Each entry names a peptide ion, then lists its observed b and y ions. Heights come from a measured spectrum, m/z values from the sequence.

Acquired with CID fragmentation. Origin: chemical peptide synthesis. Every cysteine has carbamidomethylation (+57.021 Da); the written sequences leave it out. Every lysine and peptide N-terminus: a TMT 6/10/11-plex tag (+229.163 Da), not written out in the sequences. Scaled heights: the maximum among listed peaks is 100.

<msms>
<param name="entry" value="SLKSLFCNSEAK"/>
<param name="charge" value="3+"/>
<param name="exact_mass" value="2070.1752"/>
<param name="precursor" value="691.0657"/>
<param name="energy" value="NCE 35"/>
<ions>
  <Peak mz="288.681" intensity="3.0" assignment="y3 2+"/>
  <Peak mz="317.202" intensity="7.0" assignment="b1"/>
  <Peak mz="376.276" intensity="26.0" assignment="y1"/>
  <Peak mz="394.276" intensity="24.0" assignment="b3 2+"/>
  <Peak mz="430.286" intensity="8.0" assignment="b2"/>
  <Peak mz="437.792" intensity="27.0" assignment="b4 2+"/>
  <Peak mz="447.313" intensity="76.0" assignment="y2"/>
  <Peak mz="494.334" intensity="80.0" assignment="b5 2+"/>
  <Peak mz="542.768" intensity="4.0" assignment="y7 2+"/>
  <Peak mz="567.868" intensity="97.0" assignment="b6 2+"/>
  <Peak mz="576.355" intensity="28.0" assignment="y3"/>
  <Peak mz="599.310" intensity="1.0" assignment="y8 2+"/>
  <Peak mz="642.826" intensity="1.0" assignment="y9 2+"/>
  <Peak mz="647.883" intensity="59.0" assignment="b7 2+"/>
  <Peak mz="663.387" intensity="43.0" assignment="y4"/>
  <Peak mz="704.905" intensity="80.0" assignment="b8 2+"/>
  <Peak mz="748.421" intensity="47.0" assignment="b9 2+"/>
  <Peak mz="777.430" intensity="40.0" assignment="y5"/>
  <Peak mz="787.544" intensity="5.0" assignment="b3"/>
  <Peak mz="812.942" intensity="100.0" assignment="b10 2+"/>
  <Peak mz="821.455" intensity="16.0" assignment="y10 2+"/>
  <Peak mz="848.461" intensity="30.0" assignment="b11 2+"/>
  <Peak mz="874.576" intensity="5.0" assignment="b4"/>
  <Peak mz="877.997" intensity="27.0" assignment="y11 2+"/>
  <Peak mz="937.461" intensity="36.0" assignment="y6"/>
  <Peak mz="987.660" intensity="10.0" assignment="b5"/>
  <Peak mz="1084.529" intensity="31.0" assignment="y7"/>
  <Peak mz="1134.729" intensity="11.0" assignment="b6"/>
  <Peak mz="1197.614" intensity="4.0" assignment="y8"/>
  <Peak mz="1284.646" intensity="7.0" assignment="y9"/>
  <Peak mz="1294.759" intensity="2.0" assignment="b7"/>
  <Peak mz="1624.877" intensity="1.0" assignment="b10"/>
</ions>
</msms>

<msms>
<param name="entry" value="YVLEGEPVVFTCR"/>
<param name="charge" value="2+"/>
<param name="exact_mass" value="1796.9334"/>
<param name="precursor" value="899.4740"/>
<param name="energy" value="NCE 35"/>
<ions>
  <Peak mz="393.234" intensity="39.0" assignment="b1"/>
  <Peak mz="436.197" intensity="4.0" assignment="y3"/>
  <Peak mz="492.302" intensity="58.0" assignment="b2"/>
  <Peak mz="504.253" intensity="3.0" assignment="y8 2+"/>
  <Peak mz="583.266" intensity="12.0" assignment="y4"/>
  <Peak mz="597.285" intensity="1.0" assignment="y10 2+"/>
  <Peak mz="605.386" intensity="37.0" assignment="b3"/>
  <Peak mz="653.827" intensity="2.0" assignment="y11 2+"/>
  <Peak mz="682.334" intensity="11.0" assignment="y5"/>
  <Peak mz="703.361" intensity="1.0" assignment="y12 2+"/>
  <Peak mz="734.429" intensity="78.0" assignment="b4"/>
  <Peak mz="781.403" intensity="3.0" assignment="y6"/>
  <Peak mz="791.450" intensity="25.0" assignment="b5"/>
  <Peak mz="878.455" intensity="100.0" assignment="y7"/>
  <Peak mz="920.493" intensity="76.0" assignment="b6"/>
  <Peak mz="1007.498" intensity="11.0" assignment="y8"/>
  <Peak mz="1017.545" intensity="6.0" assignment="b7"/>
  <Peak mz="1064.519" intensity="90.0" assignment="y9"/>
  <Peak mz="1116.614" intensity="23.0" assignment="b8"/>
  <Peak mz="1193.562" intensity="46.0" assignment="y10"/>
  <Peak mz="1215.682" intensity="17.0" assignment="b9"/>
  <Peak mz="1306.646" intensity="60.0" assignment="y11"/>
  <Peak mz="1362.751" intensity="7.0" assignment="b10"/>
  <Peak mz="1405.714" intensity="37.0" assignment="y12"/>
  <Peak mz="1463.798" intensity="2.0" assignment="b11"/>
  <Peak mz="1623.829" intensity="1.0" assignment="b12"/>
</ions>
</msms>

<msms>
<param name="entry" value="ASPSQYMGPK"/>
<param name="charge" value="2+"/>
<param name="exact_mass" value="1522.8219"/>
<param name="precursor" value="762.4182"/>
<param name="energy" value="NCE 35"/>
<ions>
  <Peak mz="301.207" intensity="35.0" assignment="b1"/>
  <Peak mz="376.276" intensity="22.0" assignment="y1"/>
  <Peak mz="388.239" intensity="58.0" assignment="b2"/>
  <Peak mz="473.328" intensity="45.0" assignment="y2"/>
  <Peak mz="476.760" intensity="2.0" assignment="y6 2+"/>
  <Peak mz="485.292" intensity="2.0" assignment="b3"/>
  <Peak mz="530.350" intensity="97.0" assignment="y3"/>
  <Peak mz="568.802" intensity="5.0" assignment="y8 2+"/>
  <Peak mz="572.324" intensity="12.0" assignment="b4"/>
  <Peak mz="612.318" intensity="8.0" assignment="y9 2+"/>
  <Peak mz="661.390" intensity="63.0" assignment="y4"/>
  <Peak mz="700.383" intensity="33.0" assignment="b5"/>
  <Peak mz="824.454" intensity="45.0" assignment="y5"/>
  <Peak mz="863.446" intensity="48.0" assignment="b6"/>
  <Peak mz="952.512" intensity="9.0" assignment="y6"/>
  <Peak mz="994.487" intensity="60.0" assignment="b7"/>
  <Peak mz="1039.544" intensity="11.0" assignment="y7"/>
  <Peak mz="1051.508" intensity="44.0" assignment="b8"/>
  <Peak mz="1136.597" intensity="100.0" assignment="y8"/>
  <Peak mz="1148.561" intensity="3.0" assignment="b9"/>
  <Peak mz="1223.629" intensity="48.0" assignment="y9"/>
</ions>
</msms>

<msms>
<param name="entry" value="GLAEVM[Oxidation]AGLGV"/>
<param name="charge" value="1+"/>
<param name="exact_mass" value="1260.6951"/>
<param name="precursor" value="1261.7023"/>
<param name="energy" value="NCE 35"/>
<ions>
  <Peak mz="400.276" intensity="5.0" assignment="b2"/>
  <Peak mz="471.313" intensity="9.0" assignment="b3"/>
  <Peak mz="600.355" intensity="35.0" assignment="b4"/>
  <Peak mz="699.424" intensity="47.0" assignment="b5"/>
  <Peak mz="846.459" intensity="27.0" assignment="b6"/>
  <Peak mz="917.496" intensity="33.0" assignment="b7"/>
  <Peak mz="974.518" intensity="32.0" assignment="b8"/>
  <Peak mz="975.518" intensity="2.0" assignment="y10"/>
  <Peak mz="1087.602" intensity="100.0" assignment="b9"/>
  <Peak mz="1144.623" intensity="39.0" assignment="b10"/>
</ions>
</msms>

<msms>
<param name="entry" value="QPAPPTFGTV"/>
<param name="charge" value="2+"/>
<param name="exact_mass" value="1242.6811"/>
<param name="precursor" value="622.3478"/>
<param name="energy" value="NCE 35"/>
<ions>
  <Peak mz="219.134" intensity="1.4" assignment="y2"/>
  <Peak mz="276.155" intensity="5.6" assignment="y3"/>
  <Peak mz="358.229" intensity="13.9" assignment="b1"/>
  <Peak mz="423.224" intensity="9.7" assignment="y4"/>
  <Peak mz="455.282" intensity="2.8" assignment="b2"/>
  <Peak mz="524.271" intensity="2.8" assignment="y5"/>
  <Peak mz="526.319" intensity="100.0" assignment="b3"/>
  <Peak mz="718.377" intensity="80.5" assignment="y7"/>
  <Peak mz="720.424" intensity="1.4" assignment="b5"/>
  <Peak mz="821.472" intensity="19.4" assignment="b6"/>
  <Peak mz="886.467" intensity="13.9" assignment="y9"/>
  <Peak mz="968.540" intensity="20.8" assignment="b7"/>
  <Peak mz="1025.562" intensity="6.9" assignment="b8"/>
</ions>
</msms>